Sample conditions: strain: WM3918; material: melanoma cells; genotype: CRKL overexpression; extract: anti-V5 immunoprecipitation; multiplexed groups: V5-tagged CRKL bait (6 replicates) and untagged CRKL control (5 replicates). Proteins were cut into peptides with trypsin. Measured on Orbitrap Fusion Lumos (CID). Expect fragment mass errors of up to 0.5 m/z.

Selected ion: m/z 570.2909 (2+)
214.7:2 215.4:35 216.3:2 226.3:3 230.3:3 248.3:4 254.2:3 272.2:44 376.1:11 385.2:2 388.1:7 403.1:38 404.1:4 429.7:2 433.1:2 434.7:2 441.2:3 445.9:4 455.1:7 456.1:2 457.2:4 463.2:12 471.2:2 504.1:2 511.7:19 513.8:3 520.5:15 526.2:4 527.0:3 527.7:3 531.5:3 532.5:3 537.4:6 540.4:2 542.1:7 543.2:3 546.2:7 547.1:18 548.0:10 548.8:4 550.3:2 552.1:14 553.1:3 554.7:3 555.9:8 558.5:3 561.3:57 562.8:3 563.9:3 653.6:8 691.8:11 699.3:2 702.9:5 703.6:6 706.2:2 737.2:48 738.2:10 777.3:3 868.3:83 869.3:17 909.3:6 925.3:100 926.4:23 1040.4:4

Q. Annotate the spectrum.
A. 272.2 (y3); 388.1 (b2); 403.1 (y4); 404.1 (y4 iso1); 546.2 (a3); 561.3 (precursor-H2O++); 737.2 (b4); 738.2 (b4 iso1); 868.3 (b5); 869.3 (b5 iso1); 925.3 (b6); 926.4 (b6 iso1)

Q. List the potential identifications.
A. (tmt)-SAWYMGPV
Probability correct: 95%

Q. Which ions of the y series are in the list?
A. y3 and y4.

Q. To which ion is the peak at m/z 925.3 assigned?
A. Peak at m/z 925.3, assigned b6: the first 6 residues (SAWYMG), charge 1+.

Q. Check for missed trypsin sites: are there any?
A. Missed sites: 0.

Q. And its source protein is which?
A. Crk-like protein (CRKL, P46109), residues 12 to 19.